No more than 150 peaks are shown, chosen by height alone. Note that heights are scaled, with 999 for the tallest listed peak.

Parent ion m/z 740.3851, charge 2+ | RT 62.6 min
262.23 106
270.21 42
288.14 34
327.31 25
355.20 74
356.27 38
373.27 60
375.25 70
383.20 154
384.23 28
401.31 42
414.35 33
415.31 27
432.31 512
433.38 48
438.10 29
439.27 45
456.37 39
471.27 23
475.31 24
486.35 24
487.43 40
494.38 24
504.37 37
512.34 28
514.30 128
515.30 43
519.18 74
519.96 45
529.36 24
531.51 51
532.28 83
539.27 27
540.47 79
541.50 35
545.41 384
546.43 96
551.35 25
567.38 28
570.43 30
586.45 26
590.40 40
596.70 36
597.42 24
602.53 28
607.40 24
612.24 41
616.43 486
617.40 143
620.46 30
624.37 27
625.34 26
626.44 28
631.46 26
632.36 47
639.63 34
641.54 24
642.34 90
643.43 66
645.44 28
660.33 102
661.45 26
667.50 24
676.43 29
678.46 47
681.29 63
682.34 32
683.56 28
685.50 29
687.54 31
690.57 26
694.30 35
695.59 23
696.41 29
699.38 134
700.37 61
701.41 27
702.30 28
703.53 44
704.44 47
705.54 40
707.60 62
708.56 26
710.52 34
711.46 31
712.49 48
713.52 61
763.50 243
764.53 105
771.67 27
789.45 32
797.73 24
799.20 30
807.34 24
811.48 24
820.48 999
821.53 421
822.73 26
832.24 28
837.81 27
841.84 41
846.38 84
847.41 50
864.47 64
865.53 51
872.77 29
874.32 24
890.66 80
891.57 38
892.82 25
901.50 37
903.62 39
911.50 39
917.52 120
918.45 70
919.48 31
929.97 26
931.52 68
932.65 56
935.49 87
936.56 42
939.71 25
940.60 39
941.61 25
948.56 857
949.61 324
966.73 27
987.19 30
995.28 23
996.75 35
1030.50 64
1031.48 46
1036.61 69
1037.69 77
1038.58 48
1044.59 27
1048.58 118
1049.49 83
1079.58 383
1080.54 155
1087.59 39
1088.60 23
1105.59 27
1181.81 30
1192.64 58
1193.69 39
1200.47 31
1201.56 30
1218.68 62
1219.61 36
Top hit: ESALMQGFALGLSR
Posterior probability: 99%
Mods: none
Elemental formula: C64H106N18O20S
Error: +0.3 ppm
Intensity explained: 63%
Bonds covered: 10 of 13
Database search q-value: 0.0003
From protein: T-complex protein 1 subunit alpha (TCDM_02683, V5B5Q0)
Location: 211-224
Protein's organism: Trypanosoma cruzi
Order not shown by the fragments: E1-A3, S13-R14
Peak assignments: 262.23 is y2; 270.21 is b3-H2O; 288.14 is b3; 375.25 is y3; 383.20 is b4-H2O; 384.23 is b4-H2O isotope; 401.31 is b4; 432.31 is y4; 433.38 is y4 isotope; 514.30 is b5-H2O; 515.30 is b5-H2O isotope; 532.28 is b5; 545.41 is y5; 546.43 is y5 isotope; 616.43 is y6; 617.40 is y6 isotope; 642.34 is b6-H2O; 660.33 is b6; 661.45 is b6 isotope; 699.38 is b7-H2O; 763.50 is y7; 764.53 is y7 isotope; 820.48 is y8; 821.53 is y8 isotope; 846.38 is b8-H2O; 864.47 is b8; 917.52 is b9-H2O; 935.49 is b9; 936.56 is b9 isotope; 948.56 is y9; 949.61 is y9 isotope; 1048.58 is b10; 1049.49 is b10 isotope; 1079.58 is y10; 1080.54 is y10 isotope; 1087.59 is b11-H2O; 1105.59 is b11; 1218.68 is b12; 1219.61 is b12 isotope

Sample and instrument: organism=Trypanosoma cruzi Dm28c. Sample conditions: strain: Dm28c; treatment: pull-down bait TcSub2. Digested with trypsin. Mass spectrometer used: LTQ Orbitrap XL ETD. The fragment scans are low resolution (about ±0.5 m/z).